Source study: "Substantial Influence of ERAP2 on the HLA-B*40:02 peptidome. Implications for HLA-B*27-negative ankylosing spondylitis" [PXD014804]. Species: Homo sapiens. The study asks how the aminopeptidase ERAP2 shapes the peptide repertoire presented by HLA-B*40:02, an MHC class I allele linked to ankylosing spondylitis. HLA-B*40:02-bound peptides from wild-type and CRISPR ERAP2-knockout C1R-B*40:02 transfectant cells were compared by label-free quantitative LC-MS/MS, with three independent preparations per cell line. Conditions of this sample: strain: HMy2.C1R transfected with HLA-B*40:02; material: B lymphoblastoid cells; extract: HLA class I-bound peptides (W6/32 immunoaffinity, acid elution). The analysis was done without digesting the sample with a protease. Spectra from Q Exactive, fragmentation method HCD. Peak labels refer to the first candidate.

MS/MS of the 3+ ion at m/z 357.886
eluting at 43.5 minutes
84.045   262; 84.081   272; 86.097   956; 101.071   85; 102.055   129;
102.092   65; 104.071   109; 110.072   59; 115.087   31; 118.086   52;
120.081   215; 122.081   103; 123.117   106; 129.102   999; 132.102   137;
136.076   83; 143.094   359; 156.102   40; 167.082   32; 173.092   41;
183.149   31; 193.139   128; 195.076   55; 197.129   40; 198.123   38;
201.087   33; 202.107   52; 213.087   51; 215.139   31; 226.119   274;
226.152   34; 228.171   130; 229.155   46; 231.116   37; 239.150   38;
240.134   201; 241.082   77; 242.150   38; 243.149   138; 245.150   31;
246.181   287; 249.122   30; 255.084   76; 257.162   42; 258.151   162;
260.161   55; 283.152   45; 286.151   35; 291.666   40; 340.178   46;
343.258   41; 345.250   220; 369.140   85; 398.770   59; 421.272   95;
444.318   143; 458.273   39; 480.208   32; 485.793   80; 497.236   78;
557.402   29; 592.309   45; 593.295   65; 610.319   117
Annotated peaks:
118.09: y1 +V
246.18: y2 +K
345.25: y3 +V
444.32: y4 +V
557.40: y5 +I
228.17: y2-H2O
229.16: y2-NH3
398.77: y7-NH3++
241.08: b2-H2O
369.14: b3-H2O
497.24: b4-H2O
249.12: b4-H2O++
610.32: b5-H2O
102.06: a1
84.05: imm. E-H2O
84.08: imm. K-NH3
86.10: imm. L/I
101.07: imm. Q
Top candidate: EEQKIVVKV, confident
Explained intensity: 40% | Bonds covered: 5 of 8 | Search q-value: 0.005 | Source protein: Large ribosomal subunit protein eL34 (RPL34, P49207) | Observed mass: 1070.636 Da | Order taken from the database: E1-K4